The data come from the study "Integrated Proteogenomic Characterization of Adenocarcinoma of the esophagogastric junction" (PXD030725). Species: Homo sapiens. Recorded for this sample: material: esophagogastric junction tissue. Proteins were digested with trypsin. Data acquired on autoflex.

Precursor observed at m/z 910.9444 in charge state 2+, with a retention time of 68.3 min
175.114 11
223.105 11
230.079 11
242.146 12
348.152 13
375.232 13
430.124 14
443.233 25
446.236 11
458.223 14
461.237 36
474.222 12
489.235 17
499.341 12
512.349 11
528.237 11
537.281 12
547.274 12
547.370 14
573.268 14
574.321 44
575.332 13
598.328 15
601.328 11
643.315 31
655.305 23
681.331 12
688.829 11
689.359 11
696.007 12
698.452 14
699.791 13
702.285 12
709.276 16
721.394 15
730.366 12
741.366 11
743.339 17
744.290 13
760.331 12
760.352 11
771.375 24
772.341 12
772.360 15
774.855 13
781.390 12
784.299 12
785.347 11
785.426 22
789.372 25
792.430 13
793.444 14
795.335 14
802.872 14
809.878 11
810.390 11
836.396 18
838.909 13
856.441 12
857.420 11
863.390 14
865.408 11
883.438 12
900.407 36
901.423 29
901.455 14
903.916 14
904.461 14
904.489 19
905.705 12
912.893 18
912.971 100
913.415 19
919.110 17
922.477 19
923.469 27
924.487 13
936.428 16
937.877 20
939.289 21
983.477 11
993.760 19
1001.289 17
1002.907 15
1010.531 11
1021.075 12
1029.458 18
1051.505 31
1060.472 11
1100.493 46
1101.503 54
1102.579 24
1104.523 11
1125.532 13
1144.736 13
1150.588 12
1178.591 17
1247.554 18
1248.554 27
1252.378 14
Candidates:
1. LAFELFAEEQAEGPNR - 0.99
Modifications: none
Formula: C81H121N21O27
Cleavages seen: 8 of 15
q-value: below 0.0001
Source protein: Lysophospholipid acyltransferase LPCAT4 (LPCAT4, Q643R3)
Residues: 411-426
Species: Homo sapiens
Precursor neutral mass: 1819.874 Da
Peak assignments:
| m/z | ion |
|---|---|
| 1101.503 | y(10) M+1 |
| 1100.493 | y(10) |
| 574.321 | b(5) |
| 900.407 | y(8) |
| 461.237 | b(4) |
| 643.315 | y(6) |
| 1248.554 | y(11) M+1 |
| 443.233 | y(4) |
| 771.375 | y(7) |
| 1029.458 | y(9) |
| 1247.554 | y(11) |
| 1178.591 | b(10) |
| 721.394 | b(6) |
| 792.430 | b(7) |
| 809.878 | y(14)-H2O 2+ |